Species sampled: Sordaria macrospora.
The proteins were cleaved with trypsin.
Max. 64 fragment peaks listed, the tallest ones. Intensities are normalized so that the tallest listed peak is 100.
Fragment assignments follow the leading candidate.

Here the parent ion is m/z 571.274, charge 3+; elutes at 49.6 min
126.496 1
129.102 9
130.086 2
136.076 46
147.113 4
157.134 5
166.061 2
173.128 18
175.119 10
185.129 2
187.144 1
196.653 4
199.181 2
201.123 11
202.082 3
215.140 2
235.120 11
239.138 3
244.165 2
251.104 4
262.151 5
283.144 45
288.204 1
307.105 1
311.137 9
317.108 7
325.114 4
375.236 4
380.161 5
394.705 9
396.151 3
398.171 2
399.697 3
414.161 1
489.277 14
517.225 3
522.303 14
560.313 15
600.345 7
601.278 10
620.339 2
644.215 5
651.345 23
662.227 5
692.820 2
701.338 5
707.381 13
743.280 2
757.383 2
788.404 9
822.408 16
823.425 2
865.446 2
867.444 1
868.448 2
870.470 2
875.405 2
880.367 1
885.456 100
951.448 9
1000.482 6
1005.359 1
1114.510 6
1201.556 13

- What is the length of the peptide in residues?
  14 residues.

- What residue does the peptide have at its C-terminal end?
  Arginine, symbol R.

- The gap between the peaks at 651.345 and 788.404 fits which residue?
  The step is 137.059; histidine (H) has residue mass 137.059 and matches it.

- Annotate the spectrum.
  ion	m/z
imm. Y	136.076
int(SL-CO)	173.128
y1	175.119
int(SL)	201.123
int(SN)	202.082
int(PH)	235.120
int(YS)	251.104
a2	283.144
y2	288.204
b2	311.137
int(SND)	317.108
b3-H2O	380.161
y6²⁺	394.705
b3	398.171
int(SNDP)	414.161
y4	522.303
y10²⁺	601.278
y5	651.345
y12-NH3²⁺	692.820
y12²⁺	701.338
y6	788.404
y7-H2O	867.444
y7	885.456
y8	1000.482
y10	1201.556

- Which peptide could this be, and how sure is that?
  FYSLSNDPHESFLR (0.99)
Probable second peptide in the scan: EGSSADDVEDFANISR, charge 3, m/z 571.25; its peaks: y2 262.151, y3 375.236, y4 489.277, y5 560.313, b7 662.227, y6 707.381, y7 822.408, y8 951.448, b10 1005.359